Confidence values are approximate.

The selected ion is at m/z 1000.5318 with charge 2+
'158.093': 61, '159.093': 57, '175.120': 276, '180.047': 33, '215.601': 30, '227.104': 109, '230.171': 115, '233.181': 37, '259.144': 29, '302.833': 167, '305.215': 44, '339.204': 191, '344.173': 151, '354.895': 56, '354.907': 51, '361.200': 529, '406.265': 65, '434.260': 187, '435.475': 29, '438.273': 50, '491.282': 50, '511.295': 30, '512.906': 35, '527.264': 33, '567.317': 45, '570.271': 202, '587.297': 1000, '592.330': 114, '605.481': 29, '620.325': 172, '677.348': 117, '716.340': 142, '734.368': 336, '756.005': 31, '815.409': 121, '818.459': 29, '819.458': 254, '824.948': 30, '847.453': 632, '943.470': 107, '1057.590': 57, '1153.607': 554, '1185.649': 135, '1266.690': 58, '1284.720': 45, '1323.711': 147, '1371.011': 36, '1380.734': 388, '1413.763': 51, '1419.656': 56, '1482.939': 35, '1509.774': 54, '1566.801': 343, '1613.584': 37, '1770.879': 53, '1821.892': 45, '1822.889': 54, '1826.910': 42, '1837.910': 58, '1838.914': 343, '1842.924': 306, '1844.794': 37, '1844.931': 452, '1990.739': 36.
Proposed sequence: (+304.21)-EGEGGLPLQVEPEWR
Posterior probability: 0.99
Chemical formula: C83[13C]7H139N21[15N]2O28; Theoretical neutral mass: 1999.0335 Da; Precursor error: +7.7 ppm; Cleavages seen: 12 of 14; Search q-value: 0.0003; Protein match: Putative helicase MOV-10 (Mov10, P23249); Protein positions: 987-1001; Species: Mus musculus; Observed mass: 1999.049 Da; Order not fixed by the main ion series: P7-L8, P12-E13
Fragment ions:
158.093  y(1)-NH3
159.093  W immonium
175.120  y(1)
227.104  int EP
305.215  cleaved tag
339.204  int PLQ
344.173  y(2)-NH3
361.200  y(2)
406.265  a(1)
434.260  b(1)
438.273  int PLQV
491.282  b(2)
567.317  int PLQVE
570.271  y(4)-NH3
587.297  y(4)
592.330  a(3)
620.325  b(3)
677.348  b(4)
716.340  y(5)
734.368  b(5)
815.409  y(6)
819.458  a(6)
847.453  b(6)
943.470  y(7)
1057.590  b(8)
1153.607  y(9)
1185.649  b(9)
1266.690  y(10)
1284.720  b(10)
1323.711  y(11)
1380.734  y(12)
1413.763  b(11)
1509.774  y(13)
1566.801  y(14)

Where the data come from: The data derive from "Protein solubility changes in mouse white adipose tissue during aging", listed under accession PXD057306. organism=Mus musculus. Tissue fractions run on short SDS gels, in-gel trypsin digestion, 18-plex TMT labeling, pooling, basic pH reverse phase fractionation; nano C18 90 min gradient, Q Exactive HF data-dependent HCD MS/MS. Experimental condition: run type: fraction series; material: white adipose tissue; fraction: basic pH reverse phase fraction 19. Digest: trypsin. MS2 spectra: HCD, acquired on Q Exactive HF.